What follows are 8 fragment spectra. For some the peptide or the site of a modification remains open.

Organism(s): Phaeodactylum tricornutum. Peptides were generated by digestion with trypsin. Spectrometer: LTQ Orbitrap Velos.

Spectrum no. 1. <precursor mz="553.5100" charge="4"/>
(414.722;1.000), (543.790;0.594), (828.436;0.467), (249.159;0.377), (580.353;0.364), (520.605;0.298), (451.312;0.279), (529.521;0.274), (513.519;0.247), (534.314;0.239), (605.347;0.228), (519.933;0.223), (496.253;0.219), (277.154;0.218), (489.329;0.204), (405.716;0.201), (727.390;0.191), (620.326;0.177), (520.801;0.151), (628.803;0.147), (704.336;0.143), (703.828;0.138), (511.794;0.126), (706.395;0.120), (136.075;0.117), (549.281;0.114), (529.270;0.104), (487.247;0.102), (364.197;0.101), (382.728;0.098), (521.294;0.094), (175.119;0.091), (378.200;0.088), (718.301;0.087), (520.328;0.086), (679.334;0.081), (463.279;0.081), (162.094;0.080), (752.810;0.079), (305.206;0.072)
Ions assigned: no assignments
Leading candidate: unidentified

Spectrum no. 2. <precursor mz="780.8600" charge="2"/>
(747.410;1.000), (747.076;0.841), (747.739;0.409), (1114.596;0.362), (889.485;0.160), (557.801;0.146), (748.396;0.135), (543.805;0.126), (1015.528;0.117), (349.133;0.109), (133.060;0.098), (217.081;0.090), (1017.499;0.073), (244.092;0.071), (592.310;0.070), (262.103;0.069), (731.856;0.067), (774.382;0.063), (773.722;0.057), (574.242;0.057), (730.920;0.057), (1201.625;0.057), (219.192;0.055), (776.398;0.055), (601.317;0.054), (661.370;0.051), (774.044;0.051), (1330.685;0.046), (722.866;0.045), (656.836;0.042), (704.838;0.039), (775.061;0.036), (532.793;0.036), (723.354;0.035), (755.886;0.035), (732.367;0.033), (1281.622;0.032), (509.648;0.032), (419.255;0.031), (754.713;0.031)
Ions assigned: no assignments
Leading candidate: none found

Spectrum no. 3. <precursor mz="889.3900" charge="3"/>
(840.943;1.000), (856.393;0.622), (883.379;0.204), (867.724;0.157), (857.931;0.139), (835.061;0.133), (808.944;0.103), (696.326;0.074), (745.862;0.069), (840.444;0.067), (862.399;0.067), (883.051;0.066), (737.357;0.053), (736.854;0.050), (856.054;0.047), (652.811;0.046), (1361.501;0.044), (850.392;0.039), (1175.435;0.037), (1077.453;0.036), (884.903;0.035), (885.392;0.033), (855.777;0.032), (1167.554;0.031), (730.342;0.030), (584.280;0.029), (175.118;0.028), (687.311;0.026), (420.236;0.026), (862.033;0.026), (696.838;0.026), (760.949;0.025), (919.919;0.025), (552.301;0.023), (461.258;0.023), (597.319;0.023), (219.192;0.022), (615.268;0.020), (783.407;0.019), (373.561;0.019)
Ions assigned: no assignments
Leading candidate: no confident match

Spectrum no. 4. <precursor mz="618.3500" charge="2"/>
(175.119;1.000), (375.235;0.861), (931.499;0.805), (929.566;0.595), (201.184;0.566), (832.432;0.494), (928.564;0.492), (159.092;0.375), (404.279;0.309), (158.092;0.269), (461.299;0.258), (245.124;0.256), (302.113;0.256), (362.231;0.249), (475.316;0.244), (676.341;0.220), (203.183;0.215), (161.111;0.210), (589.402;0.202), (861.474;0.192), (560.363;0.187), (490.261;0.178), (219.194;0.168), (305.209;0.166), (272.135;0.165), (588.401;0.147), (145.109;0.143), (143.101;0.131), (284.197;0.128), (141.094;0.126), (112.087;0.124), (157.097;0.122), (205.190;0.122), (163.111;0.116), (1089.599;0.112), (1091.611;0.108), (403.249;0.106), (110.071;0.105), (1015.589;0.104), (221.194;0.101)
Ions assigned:
- y(1) +R, 175.119
- y(3) +LS, 375.235
- y(4) +D, 490.261
- y(5) +W, 676.341
- y(7) +GV, 832.432
- b(1) +[+304.2054]-V, 404.279
- b(2) +G, 461.299
- b(3) +V, 560.363
- b(5) +WD, 861.474
- y(1)-17, 158.092
- y(2)-17, 245.124
- int. GV, 157.097
- int. WD, 302.113
- immonium R-17, 112.087
- immonium W, 159.092
Leading candidate: [+304.2054]-VGVWDLSR
Estimated confidence: 0.90
Elemental formula: C49[13C]7H90N15[15N]O15
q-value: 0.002

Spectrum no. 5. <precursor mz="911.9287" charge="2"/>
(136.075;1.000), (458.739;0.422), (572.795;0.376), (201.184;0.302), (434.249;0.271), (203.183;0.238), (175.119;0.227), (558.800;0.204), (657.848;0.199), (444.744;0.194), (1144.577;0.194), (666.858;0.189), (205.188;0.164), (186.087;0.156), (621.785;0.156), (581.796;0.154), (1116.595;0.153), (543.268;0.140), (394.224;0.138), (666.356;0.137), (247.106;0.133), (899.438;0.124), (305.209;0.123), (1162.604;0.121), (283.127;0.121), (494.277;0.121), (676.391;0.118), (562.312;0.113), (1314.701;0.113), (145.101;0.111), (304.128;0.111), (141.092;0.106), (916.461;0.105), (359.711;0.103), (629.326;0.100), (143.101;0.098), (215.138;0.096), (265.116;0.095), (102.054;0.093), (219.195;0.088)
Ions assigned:
- y(2) +YT, 283.127
- b(1) +[+304.2054]-E, 434.249
- b(2) +Q, 562.312
- b(7)^2+, 621.785
- y(1)-18, 102.054
- y(2)-18, 265.116
- b(5)-98, 916.461
- b(7)-98, 1144.577
- b(7)-98^2+, 572.795
- b(9)-98, 1314.701
- b(9)-98^2+, 657.848
- immonium Y, 136.075
Leading candidate: [+304.2054]-EQRS[+79.9663]EVELGQYT
Estimated confidence: 0.50
Competing matches: anything else (confidence 0.50)

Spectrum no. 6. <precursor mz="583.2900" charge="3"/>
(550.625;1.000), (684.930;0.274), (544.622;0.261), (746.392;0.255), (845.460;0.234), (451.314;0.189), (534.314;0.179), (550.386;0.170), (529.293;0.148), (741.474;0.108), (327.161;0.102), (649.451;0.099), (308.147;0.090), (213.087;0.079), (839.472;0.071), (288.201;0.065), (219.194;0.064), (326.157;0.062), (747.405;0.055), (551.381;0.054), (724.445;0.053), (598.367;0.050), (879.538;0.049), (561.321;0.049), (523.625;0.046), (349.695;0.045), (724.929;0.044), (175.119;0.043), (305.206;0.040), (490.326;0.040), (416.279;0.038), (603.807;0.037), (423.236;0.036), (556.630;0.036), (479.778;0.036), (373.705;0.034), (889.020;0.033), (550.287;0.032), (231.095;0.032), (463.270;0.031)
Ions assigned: no assignments
Leading candidate: none found

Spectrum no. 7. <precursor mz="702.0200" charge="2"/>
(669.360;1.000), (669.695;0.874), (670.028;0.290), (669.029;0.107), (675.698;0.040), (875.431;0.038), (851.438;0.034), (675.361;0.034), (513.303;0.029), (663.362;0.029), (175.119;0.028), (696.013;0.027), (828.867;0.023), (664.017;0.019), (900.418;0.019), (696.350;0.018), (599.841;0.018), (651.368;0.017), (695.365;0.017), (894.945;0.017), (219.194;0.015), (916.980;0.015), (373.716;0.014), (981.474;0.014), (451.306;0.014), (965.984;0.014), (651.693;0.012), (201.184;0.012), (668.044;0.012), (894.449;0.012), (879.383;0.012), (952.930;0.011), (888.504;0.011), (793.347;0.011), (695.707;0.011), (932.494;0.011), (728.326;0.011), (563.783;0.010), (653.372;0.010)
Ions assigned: no assignments
Leading candidate: unknown

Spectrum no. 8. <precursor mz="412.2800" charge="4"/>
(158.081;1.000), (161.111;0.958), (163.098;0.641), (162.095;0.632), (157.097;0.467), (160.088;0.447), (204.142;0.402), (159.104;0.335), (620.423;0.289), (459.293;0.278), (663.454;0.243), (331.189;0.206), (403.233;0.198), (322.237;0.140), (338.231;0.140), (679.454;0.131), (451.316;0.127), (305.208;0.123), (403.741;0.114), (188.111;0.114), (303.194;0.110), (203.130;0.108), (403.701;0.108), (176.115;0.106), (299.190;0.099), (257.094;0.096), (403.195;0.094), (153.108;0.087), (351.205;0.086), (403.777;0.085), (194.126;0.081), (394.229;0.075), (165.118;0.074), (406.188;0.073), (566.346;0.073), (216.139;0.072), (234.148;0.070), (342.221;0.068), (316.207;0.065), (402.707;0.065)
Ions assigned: no assignments
Leading candidate: unassigned